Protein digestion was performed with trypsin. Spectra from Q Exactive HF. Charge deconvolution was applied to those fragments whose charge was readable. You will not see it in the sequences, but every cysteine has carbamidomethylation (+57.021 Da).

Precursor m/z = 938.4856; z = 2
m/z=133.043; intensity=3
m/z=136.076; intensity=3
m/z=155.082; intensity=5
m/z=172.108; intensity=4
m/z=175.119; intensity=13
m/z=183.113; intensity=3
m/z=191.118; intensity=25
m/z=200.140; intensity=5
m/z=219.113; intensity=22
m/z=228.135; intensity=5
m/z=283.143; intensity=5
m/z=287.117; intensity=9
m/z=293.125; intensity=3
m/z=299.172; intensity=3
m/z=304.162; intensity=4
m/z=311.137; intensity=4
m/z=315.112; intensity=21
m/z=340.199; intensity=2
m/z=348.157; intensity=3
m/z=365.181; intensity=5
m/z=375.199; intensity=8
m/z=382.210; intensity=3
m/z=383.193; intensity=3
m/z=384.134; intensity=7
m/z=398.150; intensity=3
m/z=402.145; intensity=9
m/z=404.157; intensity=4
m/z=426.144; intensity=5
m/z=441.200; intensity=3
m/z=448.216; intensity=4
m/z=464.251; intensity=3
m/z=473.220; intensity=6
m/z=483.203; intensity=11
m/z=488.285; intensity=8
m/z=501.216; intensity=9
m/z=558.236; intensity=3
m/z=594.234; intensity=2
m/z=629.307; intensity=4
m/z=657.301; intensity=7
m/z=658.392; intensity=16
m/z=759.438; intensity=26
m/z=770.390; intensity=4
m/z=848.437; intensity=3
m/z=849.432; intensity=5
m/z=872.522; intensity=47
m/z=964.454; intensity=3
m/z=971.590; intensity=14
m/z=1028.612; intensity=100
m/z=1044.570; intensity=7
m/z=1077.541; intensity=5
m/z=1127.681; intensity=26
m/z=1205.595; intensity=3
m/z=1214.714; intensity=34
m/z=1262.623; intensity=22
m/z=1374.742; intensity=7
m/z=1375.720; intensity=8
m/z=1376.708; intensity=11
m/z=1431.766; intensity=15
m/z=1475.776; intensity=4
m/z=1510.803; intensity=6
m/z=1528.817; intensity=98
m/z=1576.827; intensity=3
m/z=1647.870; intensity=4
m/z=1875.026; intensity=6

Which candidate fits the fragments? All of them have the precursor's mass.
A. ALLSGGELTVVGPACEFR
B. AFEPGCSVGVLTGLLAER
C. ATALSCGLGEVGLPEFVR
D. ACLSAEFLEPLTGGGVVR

B: AFEPGCSVGVLTGLLAER. Matching b and y ions: 1 for A, 16 for B, 1 for C and 1 for D.

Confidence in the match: firm
Labelled peaks:
133.043  imm C(cam)
155.082  internal PG
175.119  y1
191.118  a2
219.113  b2
304.162  y2
315.112  internal PGC
348.157  b3
375.199  y3
402.145  internal PGCS
488.285  y4
501.216  internal PGCSV
558.236  internal PGCSVG
658.392  y6
759.438  y7
872.522  y8
971.590  y9
1028.612  y10
1127.681  y11
1214.714  y12
1374.742  y13
1431.766  y14
1510.803  y15-H2O
1528.817  y15